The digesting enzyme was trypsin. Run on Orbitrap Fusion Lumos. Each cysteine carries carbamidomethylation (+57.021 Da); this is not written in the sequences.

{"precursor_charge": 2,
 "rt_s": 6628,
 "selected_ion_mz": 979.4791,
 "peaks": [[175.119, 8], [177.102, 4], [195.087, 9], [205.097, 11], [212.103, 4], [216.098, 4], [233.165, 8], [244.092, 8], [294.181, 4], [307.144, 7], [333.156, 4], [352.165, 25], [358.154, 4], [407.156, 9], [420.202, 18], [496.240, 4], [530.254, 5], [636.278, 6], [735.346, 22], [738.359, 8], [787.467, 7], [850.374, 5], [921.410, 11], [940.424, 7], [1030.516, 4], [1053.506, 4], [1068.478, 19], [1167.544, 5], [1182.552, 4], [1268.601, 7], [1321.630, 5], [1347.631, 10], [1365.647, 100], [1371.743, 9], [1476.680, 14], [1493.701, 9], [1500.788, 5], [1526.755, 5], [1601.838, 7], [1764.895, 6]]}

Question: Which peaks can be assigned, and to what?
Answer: 175.119 (y1); 420.202 (y3); 636.278 (y5); 735.346 (y6); 850.374 (y7); 921.410 (y8); 1068.478 (y9); 1167.544 (y10); 1268.601 (y11); 1365.647 (y12); 1493.701 (y13); 205.097 (b2); 352.165 (b3); 1347.631 (y12-H2O); 1476.680 (y13-NH3); 177.102 (a2)

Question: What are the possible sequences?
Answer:
1) GFFIQPTVFADVTDNMR	0.99
Another precursor seems to contribute: GHYTEGAELVDSVLDVVR [z=2] - 195.087 (b2); 358.154 (b3); 787.467 (y7); 1371.743 (y13); 1500.788 (y14); 1601.838 (y15); 1764.895 (y16)